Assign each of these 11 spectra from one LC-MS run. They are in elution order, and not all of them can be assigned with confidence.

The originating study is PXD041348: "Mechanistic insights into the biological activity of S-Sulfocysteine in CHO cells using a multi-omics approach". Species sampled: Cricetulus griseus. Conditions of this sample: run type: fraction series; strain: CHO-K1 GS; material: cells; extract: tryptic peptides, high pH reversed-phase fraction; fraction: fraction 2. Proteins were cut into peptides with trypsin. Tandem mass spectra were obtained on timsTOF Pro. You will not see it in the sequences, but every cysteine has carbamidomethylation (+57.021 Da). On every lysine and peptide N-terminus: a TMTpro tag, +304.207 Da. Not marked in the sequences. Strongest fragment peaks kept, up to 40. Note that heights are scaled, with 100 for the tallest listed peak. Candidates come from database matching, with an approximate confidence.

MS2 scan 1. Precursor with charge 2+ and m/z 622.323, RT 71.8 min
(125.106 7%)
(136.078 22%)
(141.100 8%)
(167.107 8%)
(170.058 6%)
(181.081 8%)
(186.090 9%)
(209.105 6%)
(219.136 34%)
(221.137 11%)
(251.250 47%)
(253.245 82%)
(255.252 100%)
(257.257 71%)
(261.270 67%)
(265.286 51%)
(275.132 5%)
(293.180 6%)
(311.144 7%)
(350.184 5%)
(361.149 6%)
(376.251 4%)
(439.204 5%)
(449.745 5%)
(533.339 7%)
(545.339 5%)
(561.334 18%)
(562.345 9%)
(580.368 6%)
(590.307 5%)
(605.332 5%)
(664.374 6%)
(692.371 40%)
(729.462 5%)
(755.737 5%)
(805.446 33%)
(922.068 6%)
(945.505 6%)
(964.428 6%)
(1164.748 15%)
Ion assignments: 376.251 (b1) | 561.334 (b3) | 692.371 (b4) | 805.446 (b5) | 533.339 (a3) | 664.374 (a4)
Hits:
* AANMIPAHD | 40%

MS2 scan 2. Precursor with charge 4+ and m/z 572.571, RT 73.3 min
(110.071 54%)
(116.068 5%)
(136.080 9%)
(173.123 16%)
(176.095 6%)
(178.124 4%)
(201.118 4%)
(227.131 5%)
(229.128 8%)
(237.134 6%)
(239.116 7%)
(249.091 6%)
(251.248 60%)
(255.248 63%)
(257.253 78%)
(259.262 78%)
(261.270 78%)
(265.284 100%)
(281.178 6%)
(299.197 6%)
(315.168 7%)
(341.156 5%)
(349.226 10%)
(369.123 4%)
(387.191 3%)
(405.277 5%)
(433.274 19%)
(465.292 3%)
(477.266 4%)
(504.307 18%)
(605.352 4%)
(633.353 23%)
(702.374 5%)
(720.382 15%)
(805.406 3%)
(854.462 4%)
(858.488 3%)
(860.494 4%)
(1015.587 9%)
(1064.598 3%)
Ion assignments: 1015.587 (y6) | 433.274 (b1) | 504.307 (b2) | 633.353 (b3) | 720.382 (b4) | 805.406 (b12++) | 702.374 (b4-H2O) | 405.277 (a1) | 605.352 (a3) | 110.071 (imm. H)
Hits:
* QAESIDNPLHEAAKR | 85%

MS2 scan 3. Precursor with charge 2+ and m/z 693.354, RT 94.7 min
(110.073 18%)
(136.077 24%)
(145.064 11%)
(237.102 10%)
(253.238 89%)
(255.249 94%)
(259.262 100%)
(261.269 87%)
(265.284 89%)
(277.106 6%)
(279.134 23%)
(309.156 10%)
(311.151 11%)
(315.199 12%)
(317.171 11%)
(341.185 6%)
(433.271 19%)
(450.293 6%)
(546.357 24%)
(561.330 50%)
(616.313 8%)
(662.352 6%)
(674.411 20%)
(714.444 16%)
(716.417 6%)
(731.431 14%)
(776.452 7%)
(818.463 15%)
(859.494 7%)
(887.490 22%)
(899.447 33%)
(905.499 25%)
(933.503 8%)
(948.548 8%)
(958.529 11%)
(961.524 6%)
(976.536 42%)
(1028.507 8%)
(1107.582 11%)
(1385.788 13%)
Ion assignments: 279.134 (y2) | 433.271 (b1) | 561.330 (b2) | 674.411 (b3) | 731.431 (b4) | 818.463 (b5) | 905.499 (b6) | 976.536 (b7) | 1107.582 (b8) | 887.490 (b6-H2O) | 958.529 (b7-H2O) | 136.077 (imm. Y)
Hits:
* QQIGSSAMPY | 99%

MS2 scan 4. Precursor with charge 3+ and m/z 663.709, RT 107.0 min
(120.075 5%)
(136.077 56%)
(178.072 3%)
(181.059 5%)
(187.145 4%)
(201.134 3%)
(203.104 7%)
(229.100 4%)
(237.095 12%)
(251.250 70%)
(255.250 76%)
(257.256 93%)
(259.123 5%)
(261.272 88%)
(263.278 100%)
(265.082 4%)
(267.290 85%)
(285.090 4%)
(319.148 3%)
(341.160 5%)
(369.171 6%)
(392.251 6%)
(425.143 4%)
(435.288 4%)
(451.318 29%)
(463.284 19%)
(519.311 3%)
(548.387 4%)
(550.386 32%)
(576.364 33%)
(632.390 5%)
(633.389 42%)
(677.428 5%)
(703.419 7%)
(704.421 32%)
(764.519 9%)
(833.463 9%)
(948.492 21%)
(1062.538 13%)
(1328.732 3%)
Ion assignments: 451.318 (y1) | 550.386 (y2) | 764.519 (y4) | 392.251 (b1) | 463.284 (b2) | 576.364 (b3) | 633.389 (b4) | 704.421 (b5) | 833.463 (b6) | 948.492 (b7) | 1062.538 (b8) | 435.288 (a2) | 136.077 (imm. Y)
Hits:
* SALGAEDNYTLVK | 99%

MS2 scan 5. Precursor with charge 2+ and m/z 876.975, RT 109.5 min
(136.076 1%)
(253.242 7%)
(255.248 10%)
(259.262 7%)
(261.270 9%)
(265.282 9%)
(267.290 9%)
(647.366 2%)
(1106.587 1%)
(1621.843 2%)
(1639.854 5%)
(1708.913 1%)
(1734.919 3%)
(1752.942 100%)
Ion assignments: 1106.587 (y9) | 647.366 (b3) | 1621.843 (b11) | 1752.942 (p) | 136.076 (imm. Y)
Hits:
* NLDIERPTYTNL | 60%

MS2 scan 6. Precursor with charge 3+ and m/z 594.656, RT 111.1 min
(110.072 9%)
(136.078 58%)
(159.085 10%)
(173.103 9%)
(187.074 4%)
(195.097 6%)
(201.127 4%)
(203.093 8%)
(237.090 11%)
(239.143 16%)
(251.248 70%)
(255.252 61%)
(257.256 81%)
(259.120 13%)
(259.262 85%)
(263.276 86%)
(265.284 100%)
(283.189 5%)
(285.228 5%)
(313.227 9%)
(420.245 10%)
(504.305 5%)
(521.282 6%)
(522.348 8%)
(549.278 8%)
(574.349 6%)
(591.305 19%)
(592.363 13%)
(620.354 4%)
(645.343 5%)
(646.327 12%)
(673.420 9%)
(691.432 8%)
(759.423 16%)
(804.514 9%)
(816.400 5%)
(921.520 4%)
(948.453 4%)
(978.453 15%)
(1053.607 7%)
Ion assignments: 978.453 (y8) | 592.363 (b3) | 691.432 (b4) | 804.514 (b5) | 574.349 (b3-H2O) | 673.420 (b4-H2O) | 136.078 (imm. Y)
Hits:
* SISVLYGEEEVPR | 50%

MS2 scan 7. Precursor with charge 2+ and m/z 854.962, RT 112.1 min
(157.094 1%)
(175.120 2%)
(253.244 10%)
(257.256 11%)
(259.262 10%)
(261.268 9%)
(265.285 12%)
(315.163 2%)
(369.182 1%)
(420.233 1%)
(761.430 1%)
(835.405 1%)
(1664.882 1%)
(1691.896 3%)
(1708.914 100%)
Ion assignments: 175.120 (y1) | 835.405 (y7) | 420.233 (b1) | 761.430 (b4) | 1708.914 (p)
Hits:
* DVIELTPSNFNR | 90%

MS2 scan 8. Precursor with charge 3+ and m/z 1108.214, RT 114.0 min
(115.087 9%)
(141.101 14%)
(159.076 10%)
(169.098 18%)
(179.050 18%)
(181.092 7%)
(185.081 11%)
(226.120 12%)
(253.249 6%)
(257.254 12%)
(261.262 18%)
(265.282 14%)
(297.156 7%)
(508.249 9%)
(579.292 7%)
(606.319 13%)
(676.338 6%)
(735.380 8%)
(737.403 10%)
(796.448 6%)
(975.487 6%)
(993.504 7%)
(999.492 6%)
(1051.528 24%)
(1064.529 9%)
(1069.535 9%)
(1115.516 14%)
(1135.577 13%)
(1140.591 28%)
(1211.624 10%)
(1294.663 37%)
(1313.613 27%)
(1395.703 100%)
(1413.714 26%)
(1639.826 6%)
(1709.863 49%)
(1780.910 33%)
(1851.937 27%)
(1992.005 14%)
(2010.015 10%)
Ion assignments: 179.050 (y1) | 1115.516 (y13) | 1313.613 (y15) | 796.448 (b4) | 1069.535 (b7) | 1140.591 (b8) | 1211.624 (b9) | 1413.714 (b11) | 1709.863 (b14) | 1780.910 (b15) | 1851.937 (b16) | 2010.015 (b18) | 1051.528 (b7-H2O) | 1294.663 (b10-H2O) | 1395.703 (b11-H2O) | 1992.005 (b18-H2O) | 141.101 (int AP-CO) | 159.076 (int SA) | 169.098 (int AP) | 226.120 (int PQ) | 297.156 (int PQA)
Hits:
* NYTLDSAAATTPQAAASAPTPAPAASAASAAAC | 90%

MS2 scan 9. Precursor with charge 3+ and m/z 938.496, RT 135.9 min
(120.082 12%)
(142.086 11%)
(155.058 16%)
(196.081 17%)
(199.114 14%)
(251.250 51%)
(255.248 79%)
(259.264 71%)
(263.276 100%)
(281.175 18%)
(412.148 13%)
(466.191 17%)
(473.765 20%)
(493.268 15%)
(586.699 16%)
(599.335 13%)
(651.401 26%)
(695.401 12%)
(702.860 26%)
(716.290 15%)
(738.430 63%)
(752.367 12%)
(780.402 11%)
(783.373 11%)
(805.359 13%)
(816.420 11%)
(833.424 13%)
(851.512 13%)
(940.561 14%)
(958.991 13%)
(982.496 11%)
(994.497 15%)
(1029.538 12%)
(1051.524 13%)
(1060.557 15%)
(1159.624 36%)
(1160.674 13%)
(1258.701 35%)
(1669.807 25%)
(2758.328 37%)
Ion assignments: 982.496 (y18++) | 1060.557 (y19++) | 1159.624 (y21++) | 493.268 (b2) | 1258.701 (b9) | 1029.538 (b18++)
Hits:
* MGTPRPRASAGAGRNADSGSSAK at M+3 | 30%
* PVVHCDINVPSRWQTQSRSSR | 20%
* MGTPRPRASAGAGRN[Deamidated]ADSGSSAK at M+2 | 5%

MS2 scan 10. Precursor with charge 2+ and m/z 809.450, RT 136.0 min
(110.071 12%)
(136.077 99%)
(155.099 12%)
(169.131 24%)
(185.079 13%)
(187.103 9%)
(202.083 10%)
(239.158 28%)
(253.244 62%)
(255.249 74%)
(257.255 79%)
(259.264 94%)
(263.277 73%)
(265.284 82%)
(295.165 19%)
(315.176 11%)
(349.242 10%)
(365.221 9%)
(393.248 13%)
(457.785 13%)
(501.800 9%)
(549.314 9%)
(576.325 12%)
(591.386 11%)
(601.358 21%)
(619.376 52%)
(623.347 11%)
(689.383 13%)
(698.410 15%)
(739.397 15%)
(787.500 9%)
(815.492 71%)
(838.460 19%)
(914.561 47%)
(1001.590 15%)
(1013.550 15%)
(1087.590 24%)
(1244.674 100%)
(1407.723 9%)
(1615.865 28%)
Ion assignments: 619.376 (b3) | 815.492 (b5) | 914.561 (b6) | 1001.590 (b7) | 1244.674 (b9) | 601.358 (b3-H2O) | 698.410 (b4-H2O) | 787.500 (a5)
Hits:
* NLSPVVSNELLE | 75%

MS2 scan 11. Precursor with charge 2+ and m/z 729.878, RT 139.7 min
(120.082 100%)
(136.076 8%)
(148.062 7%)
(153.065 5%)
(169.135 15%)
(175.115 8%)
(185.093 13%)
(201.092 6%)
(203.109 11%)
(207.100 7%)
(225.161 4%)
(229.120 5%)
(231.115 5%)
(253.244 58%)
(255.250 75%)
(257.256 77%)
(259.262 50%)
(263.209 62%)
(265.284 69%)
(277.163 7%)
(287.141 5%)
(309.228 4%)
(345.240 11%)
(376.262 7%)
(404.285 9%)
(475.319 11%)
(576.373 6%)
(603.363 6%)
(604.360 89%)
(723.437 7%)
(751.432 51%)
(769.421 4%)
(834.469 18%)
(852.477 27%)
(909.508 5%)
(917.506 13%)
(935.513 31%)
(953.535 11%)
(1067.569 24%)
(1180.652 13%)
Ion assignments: 148.062 (y1) | 404.285 (b1) | 475.319 (b2) | 604.360 (b3) | 751.432 (b4) | 852.477 (b5) | 953.535 (b6) | 1067.569 (b7) | 1180.652 (b8) | 834.469 (b5-H2O) | 935.513 (b6-H2O) | 576.373 (a3) | 723.437 (a4) | 120.082 (imm. F)
Hits:
* VAEFTTNLME | 99%